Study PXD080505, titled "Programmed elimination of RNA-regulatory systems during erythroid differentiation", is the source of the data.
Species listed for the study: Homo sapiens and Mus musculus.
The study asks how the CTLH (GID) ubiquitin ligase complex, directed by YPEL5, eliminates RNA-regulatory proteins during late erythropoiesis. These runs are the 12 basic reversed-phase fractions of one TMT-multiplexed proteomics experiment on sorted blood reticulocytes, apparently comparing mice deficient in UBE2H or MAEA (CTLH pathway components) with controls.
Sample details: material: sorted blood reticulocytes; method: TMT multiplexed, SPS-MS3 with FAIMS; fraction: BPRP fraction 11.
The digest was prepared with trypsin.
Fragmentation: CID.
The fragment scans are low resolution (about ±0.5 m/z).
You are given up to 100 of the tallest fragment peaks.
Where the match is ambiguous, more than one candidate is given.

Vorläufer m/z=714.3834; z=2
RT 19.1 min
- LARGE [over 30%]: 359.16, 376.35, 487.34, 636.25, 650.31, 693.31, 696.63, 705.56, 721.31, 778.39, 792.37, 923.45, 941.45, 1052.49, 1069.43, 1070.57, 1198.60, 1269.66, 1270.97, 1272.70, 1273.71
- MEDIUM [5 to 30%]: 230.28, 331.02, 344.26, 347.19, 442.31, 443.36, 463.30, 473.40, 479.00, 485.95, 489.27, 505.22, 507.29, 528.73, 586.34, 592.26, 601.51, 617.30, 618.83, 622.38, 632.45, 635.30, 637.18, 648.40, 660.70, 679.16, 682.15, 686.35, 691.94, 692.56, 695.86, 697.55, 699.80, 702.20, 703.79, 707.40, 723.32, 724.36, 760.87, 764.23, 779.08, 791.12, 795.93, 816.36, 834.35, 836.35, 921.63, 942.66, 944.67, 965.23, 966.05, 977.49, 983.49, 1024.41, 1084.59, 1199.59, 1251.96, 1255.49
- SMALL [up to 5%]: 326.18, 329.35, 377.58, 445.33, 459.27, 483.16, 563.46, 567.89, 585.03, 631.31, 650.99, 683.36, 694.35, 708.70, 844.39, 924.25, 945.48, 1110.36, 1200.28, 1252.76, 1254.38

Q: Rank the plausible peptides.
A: [+229.1629]-EQYAAMEK[+229.1629]
Certainty: 99%

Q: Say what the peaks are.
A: 376.35 (y1) | 505.22 (y2) | 636.25 (y3) | 707.40 (y4) | 778.39 (y5) | 941.45 (y6) | 1069.43 (y7) | 359.16 (b1) | 487.34 (b2) | 650.31 (b3) | 721.31 (b4) | 792.37 (b5) | 923.45 (b6) | 1052.49 (b7) | 459.27 (a2) | 622.38 (a3) | 1024.41 (a7) | 705.56 (parent-H2O 2+) | 637.18 (y3 isotope) | 924.25 (b6 isotope) | 1070.57 (y7 isotope)

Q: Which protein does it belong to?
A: Biogenesis of lysosome-related organelles complex 1 subunit 5 (Bloc1s5, Q8R015, Mus musculus), residues 170 to 177.

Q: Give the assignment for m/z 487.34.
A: Peak m/z 487.34 -> b2: the first 2 residues (EQ), charge 1+.